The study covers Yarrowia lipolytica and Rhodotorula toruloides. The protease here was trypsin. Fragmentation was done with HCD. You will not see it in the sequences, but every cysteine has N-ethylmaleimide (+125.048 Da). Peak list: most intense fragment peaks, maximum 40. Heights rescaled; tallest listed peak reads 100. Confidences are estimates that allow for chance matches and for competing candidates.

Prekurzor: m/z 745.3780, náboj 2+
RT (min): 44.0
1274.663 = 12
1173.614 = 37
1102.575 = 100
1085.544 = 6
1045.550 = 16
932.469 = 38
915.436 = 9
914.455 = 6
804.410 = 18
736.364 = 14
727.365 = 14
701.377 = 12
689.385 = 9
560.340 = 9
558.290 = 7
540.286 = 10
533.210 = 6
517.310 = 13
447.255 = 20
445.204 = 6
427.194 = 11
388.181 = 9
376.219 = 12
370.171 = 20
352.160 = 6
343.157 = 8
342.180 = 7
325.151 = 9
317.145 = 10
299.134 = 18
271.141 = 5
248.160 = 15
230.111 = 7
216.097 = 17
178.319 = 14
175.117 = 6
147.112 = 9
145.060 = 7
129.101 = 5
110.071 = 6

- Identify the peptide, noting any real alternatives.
  1. SGATAGLQDELAQTK [0.99]

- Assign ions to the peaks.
  1102.575 y10; 932.469 y8; 1173.614 y11; 370.171 b5-H2O; 447.255 y4; 299.134 b4-H2O; 804.410 y7; 216.097 b3; 1045.550 y9; 248.160 y2; 736.364 parent-H2O^2+; 1274.663 y12; 376.219 y3; 427.194 b6-H2O; 317.145 b4; 388.181 b5; 689.385 y6; 560.340 y5; 915.436 y8-NH3; 147.112 y1; 230.111 int. QT; 145.060 b2; 558.290 b7; 914.455 y8-H2O; 445.204 b6; 1085.544 y10-NH3; 129.101 y1-H2O

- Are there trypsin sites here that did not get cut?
  Missed cleavages: none.

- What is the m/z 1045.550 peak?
  It is y9 at m/z 1045.550: the last 9 residues (LQDELAQTK), charge 1+.

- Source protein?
  Uncharacterized protein (AAT19DRAFT_13996, A0A2T0AAD6, Rhodotorula toruloides), residues 1155 to 1169; the same sequence is also encoded elsewhere (other genes: 1).

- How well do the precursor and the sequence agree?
  By calculation the m/z is 745.3783, which means an error of -0.4 ppm.